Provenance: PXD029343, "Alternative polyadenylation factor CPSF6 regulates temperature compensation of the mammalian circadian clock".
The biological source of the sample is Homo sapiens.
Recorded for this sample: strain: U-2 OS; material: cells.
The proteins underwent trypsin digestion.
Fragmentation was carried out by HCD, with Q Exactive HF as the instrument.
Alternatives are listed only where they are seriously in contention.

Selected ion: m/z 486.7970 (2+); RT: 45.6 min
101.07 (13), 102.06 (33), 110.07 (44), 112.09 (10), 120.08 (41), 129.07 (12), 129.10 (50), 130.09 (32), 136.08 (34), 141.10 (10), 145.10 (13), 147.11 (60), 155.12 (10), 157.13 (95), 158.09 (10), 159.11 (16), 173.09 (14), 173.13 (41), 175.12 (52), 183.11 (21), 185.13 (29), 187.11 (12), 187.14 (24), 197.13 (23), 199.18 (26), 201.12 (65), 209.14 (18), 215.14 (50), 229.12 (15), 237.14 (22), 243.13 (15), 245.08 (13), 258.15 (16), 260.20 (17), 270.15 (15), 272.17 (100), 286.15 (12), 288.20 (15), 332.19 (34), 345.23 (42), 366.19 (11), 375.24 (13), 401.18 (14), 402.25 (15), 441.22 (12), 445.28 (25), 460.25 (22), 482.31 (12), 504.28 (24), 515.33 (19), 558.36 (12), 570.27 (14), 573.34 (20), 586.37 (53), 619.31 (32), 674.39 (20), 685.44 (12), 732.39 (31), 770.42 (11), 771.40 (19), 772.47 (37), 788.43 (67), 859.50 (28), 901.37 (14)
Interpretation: LSSVALINR (near certain, 99%)
Precursor mass error: +3.2 ppm
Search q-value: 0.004
From protein: Ras GTPase-activating-like protein IQGAP1 (IQGAP1, P46940)
Residues: 457-465
Organism: Homo sapiens
Observed mass: 971.579 Da
Cleavage: one end was not made by the enzyme
Assigned peaks: b2 = 201.12, y5 = 586.37, y1 = 175.12, a2 = 173.13, y7 = 772.47, y8 = 859.50, b2-18 = 183.11, y4 = 515.33, internal SVA = 258.15, b3-18 = 270.15, y3 = 402.25, y6 = 685.44, imm R-17 = 112.09, y1-17 = 158.09